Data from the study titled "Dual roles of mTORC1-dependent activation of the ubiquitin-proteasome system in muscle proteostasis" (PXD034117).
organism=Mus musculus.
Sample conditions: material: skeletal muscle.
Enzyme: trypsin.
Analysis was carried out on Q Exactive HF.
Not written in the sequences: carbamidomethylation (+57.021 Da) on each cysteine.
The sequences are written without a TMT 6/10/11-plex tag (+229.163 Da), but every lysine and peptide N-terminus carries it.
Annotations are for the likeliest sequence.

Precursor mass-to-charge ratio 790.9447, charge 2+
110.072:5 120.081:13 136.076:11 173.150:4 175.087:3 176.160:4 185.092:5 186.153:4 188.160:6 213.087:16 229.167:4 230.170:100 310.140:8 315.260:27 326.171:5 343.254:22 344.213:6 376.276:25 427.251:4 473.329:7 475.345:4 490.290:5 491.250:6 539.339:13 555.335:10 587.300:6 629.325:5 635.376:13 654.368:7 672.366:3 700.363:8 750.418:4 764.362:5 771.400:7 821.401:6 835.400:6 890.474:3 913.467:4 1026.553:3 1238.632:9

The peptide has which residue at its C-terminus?
Lysine, symbol K.

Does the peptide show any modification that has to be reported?
No.

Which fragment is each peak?
- 376.276: y1
- 475.345: y2
- 635.376: y3
- 913.467: y5
- 1026.553: y6
- 1238.632: y8
- 343.254: b1
- 555.335: b3
- 315.260: a1
- 326.171: int. PDI
- 136.076: imm Y
- 230.170: cleaved tag

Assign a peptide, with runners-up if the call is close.
1) IPDIYDCVK: 0.99

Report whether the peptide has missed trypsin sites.
The peptide contains none.

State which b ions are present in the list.
b1 and b3.

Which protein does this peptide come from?
Inositol hexakisphosphate and diphosphoinositol-pentakisphosphate kinase 1 (Ppip5k1, A2ARP1), residues 735 to 743.